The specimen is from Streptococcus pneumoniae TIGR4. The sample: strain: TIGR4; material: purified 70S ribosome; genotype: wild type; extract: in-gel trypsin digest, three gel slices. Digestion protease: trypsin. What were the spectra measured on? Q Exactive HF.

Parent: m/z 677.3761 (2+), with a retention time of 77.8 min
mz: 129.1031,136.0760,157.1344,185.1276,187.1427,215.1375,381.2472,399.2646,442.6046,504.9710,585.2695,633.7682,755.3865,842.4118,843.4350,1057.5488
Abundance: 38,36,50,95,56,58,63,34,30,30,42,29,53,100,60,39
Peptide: LAITISGLSGYMK
Probability correct: 0.90
Lower-ranked matches: none
Error: +0.2 ppm
Explained intensity: 63%
Bonds covered: 5 of 12
Protein match: Putative endo-beta-N-acetylglucosaminidase (lytB, P59205)
Residues: 428-440
Species: Streptococcus pneumoniae
Residues the ladder does not order: L1-A2, I3-T4, G7-L8, S9-K13
Peak labels: y5 = 585.2695 | y7 +GL = 755.3865 | y8 +S = 842.4118 | b2 +LA = 185.1276 | b4 +IT = 399.2646 | y1-H2O = 129.1031 | b4-H2O = 381.2472 | a2 = 157.1344 | Imm-Y = 136.0760